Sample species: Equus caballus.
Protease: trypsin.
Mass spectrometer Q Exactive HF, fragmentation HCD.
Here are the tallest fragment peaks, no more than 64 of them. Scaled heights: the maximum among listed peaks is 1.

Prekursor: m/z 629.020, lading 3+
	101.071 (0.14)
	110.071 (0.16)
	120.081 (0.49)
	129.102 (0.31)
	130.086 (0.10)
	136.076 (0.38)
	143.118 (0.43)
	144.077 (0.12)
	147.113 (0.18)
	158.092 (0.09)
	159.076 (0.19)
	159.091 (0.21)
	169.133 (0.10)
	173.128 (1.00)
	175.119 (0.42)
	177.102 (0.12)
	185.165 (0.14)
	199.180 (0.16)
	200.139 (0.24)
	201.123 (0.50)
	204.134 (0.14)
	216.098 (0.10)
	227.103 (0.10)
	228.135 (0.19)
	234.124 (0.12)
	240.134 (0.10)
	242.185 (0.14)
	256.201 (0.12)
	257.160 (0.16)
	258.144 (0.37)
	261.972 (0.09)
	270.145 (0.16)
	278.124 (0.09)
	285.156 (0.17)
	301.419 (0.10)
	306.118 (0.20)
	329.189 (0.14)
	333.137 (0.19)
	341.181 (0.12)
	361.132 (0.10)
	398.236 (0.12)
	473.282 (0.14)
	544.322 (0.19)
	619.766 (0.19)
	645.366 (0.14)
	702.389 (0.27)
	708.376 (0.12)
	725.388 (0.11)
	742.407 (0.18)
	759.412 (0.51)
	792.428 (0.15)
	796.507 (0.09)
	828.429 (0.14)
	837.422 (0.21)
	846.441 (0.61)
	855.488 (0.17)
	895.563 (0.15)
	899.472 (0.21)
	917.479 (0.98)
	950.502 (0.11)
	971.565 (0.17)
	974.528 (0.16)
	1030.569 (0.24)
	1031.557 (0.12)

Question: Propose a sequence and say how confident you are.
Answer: SLSAVGLNLIASGGTANALR (very strong)

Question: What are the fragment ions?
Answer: 173.128 a2; 917.479 y10; 846.441 y9; 759.412 y8; 201.123 b2; 175.119 y1; 258.144 int. SAV; 702.389 y7; 1030.569 y11; 200.139 int. LN-28; 899.472 y10-18; 159.076 int. SA; 544.322 y5; 228.135 int. LN; 742.407 b8; 285.156 int. GLN; 855.488 b9; 270.145 b3-18; 473.282 y4; 828.429 y9-18; 645.366 y6; 341.181 b4-18; 398.236 int. GLNL; 725.388 b8-17; 216.098 int. ASG; 240.134 int. SAV-18; 158.092 y1-17

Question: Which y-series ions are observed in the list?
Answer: y1, y4, y5, y6, y7, y8, y9, y10 and y11.

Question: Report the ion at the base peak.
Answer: The peak at m/z 173.128 comes from a2, that is, the first 2 residues (SL), charge 1+, minus CO.

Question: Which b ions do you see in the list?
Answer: b2, b8 and b9.